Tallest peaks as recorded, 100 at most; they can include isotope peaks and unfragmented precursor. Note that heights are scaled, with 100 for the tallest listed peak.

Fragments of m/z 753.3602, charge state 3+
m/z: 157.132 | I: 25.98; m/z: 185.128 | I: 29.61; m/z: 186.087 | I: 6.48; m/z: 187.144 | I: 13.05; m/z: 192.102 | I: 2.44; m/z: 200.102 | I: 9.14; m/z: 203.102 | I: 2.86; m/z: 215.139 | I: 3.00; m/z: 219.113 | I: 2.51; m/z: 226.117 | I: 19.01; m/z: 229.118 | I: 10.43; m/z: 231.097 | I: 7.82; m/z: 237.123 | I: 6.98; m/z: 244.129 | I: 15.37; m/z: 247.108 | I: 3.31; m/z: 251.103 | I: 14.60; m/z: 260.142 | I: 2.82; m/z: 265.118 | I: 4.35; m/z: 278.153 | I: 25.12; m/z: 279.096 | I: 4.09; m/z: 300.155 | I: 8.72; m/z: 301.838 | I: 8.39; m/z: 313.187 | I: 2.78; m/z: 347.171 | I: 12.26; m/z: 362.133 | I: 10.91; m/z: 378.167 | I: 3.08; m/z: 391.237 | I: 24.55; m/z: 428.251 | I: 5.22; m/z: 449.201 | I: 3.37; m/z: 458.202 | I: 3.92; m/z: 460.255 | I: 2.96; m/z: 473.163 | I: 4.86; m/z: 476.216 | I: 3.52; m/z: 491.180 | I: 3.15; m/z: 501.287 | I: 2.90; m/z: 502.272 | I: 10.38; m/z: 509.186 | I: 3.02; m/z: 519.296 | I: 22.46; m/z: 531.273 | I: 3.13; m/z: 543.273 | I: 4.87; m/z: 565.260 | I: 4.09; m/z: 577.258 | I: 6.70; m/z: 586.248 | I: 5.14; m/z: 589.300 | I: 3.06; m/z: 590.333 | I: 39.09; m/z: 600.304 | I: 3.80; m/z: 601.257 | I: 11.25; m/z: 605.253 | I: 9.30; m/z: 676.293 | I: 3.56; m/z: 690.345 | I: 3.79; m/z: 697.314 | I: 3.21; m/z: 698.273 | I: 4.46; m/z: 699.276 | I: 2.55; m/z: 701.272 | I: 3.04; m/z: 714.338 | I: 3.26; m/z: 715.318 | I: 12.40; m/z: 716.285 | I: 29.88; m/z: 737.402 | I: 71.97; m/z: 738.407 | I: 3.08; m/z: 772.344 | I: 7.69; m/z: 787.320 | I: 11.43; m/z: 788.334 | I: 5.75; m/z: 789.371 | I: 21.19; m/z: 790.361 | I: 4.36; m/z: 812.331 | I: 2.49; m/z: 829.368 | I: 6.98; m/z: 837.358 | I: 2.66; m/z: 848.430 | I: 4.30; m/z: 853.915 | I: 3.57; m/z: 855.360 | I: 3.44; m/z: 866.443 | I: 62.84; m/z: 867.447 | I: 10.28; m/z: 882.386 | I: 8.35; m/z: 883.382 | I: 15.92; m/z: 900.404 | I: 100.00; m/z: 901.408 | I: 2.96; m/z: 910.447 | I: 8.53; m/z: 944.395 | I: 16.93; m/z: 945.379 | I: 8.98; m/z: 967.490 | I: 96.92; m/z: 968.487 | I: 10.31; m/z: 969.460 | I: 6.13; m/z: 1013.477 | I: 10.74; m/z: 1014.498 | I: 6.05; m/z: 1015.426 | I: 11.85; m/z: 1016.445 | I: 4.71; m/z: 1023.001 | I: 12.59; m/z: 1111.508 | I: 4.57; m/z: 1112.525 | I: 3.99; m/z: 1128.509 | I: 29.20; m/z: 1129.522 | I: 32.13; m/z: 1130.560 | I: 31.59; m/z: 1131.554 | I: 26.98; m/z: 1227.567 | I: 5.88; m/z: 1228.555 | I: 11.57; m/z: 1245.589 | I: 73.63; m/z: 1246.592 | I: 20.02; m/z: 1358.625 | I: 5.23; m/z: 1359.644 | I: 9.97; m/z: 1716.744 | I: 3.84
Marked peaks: 278.153 = y2 +MK, 391.237 = y3 +I, 519.296 = y4 +Q, 590.333 = y5 +A, 737.402 = y6 +F, 866.443 = y7 +E, 967.490 = y8 +T, 1130.560 = y9 +Y, 1245.589 = y10 +D, 185.128 = b2 +LA, 300.155 = b3 +D, 428.251 = b4 +K, 543.273 = b5 +N(deam), 600.304 = b6 +G, 715.318 = b7 +D, 772.344 = b8 +G, 900.404 = b9 +Q, 1013.477 = b10 +I, 1128.509 = b11 +D, 260.142 = y2-H2O, 501.287 = y4-H2O, 502.272 = y4-NH3, 848.430 = y7-H2O, 1227.567 = y10-H2O, 1228.555 = y10-NH3, 697.314 = b7-H2O, 378.167 = b8-NH3²⁺, 882.386 = b9-H2O, 883.382 = b9-NH3, 157.132 = a2, 186.087 = int. GQ, 200.102 = int. AQ, 203.102 = int. TE-CO, 219.113 = int. FA, 229.118 = int. ID, 231.097 = int. TE, 237.123 = int. YT-CO, 244.129 = int. DK, 247.108 = int. YT-H2O, 251.103 = int. DY-CO, 265.118 = int. YT, 279.096 = int. DY, 313.187 = int. AQI, 347.171 = int. FAQ, 449.201 = int. TEFA, 460.255 = int. FAQI, 476.216 = int. EFAQ, 509.186 = int. DYTE, 738.407 = y6 M+1, 867.447 = y7 M+1, 901.408 = b9 M+1, 968.487 = y8 M+1, 1129.522 = b11 M+1, 1131.554 = y9 M+1, 1246.592 = y10 M+1
ID: LADKN(deam)GDGQIDYTEFAQIMK - 0.99
Modifications: deamidation on N5
Elemental formula: C98H152N24O35S
Theoretical neutral mass: 2257.0573 Da
Precursor error: +0.7 ppm
Share of listed intensity explained: 75%
Bonds covered: 17 of 19
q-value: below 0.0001
Protein match: Calmodulin (SMACR_07478, A0A8S8ZKJ6)
Position in protein: 131-150
Organism: Sordaria macrospora
Observed mass: 2257.059 Da
Stretches of unproven order: L1-A2, M19-K20

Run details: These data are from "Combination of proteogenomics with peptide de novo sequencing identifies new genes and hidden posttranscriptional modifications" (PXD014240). The sample analysed here came from Sordaria macrospora. Experimental condition: strain: R19027 (wild type); genotype: wild type; genome: PRJNA391581; material: mycelium; time: 7 days; medium: BMM liquid medium; method: trypsin digestion, pH 8. Proteins were digested with trypsin.